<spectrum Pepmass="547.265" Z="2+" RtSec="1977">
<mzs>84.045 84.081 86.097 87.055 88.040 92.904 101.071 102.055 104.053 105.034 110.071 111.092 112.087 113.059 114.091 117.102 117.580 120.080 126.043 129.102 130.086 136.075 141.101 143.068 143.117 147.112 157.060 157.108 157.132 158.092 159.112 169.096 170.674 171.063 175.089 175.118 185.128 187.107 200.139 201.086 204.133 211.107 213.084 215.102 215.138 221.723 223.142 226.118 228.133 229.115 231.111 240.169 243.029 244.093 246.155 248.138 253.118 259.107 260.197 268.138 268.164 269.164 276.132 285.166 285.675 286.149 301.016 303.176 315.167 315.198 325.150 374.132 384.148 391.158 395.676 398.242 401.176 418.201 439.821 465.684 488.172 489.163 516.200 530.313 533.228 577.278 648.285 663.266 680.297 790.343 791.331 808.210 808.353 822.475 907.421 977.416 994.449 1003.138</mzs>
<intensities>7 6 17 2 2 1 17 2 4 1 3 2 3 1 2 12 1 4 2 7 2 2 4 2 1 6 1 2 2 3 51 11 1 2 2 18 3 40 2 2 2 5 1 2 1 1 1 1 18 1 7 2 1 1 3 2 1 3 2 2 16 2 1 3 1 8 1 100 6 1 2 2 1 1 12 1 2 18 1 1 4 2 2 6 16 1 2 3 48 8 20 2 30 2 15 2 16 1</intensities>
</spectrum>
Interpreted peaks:
- y1 +R, 175.118
- y2 +Q, 303.176
- y3 +D, 418.201
- y4 +D, 533.228
- y5 +F, 680.297
- y6 +Q, 808.353
- y7 +V, 907.421
- y8 +S, 994.449
- b2 +VS, 187.107
- y1-H2O, 157.108
- y1-NH3, 158.092
- y2-H2O, 285.166
- y2-NH3, 286.149
- y3-NH3, 401.176
- y4-NH3, 516.200
- y5-NH3, 663.266
- y6-H2O, 790.343
- y6-NH3, 791.331
- y6-H2O++, 395.676
- b2-H2O, 169.096
- b3-H2O, 268.164
- a2, 159.112
- int. VQ-CO, 200.139
- int. VQ, 228.133
- int. DQ, 244.093
- int. QF-CO, 248.138
- int. QF, 276.132
- int. SVQ, 315.167
- int. QFD, 391.158
- Imm-Q-NH3, 84.045
- Imm-D, 88.040
- Imm-Q, 101.071
- Imm-R-NH3, 112.087
- Imm-F, 120.080
Peptide: VSVQFDDQR (secure, 99%)
Modifications: none
Calculated mass: 1092.5200 Da
Bonds covered: 8 of 8
Protein match: Uncharacterized protein (NITMOv2_3221, A0A0K2GF84)
Location: 26-34
Precursor neutral mass: 1092.515 Da
Order not fixed by the main ion series: none

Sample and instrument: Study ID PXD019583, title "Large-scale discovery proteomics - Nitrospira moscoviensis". Organism: Nitrospira moscoviensis. Digestion was done with trypsin. Acquisition was done on Q Exactive.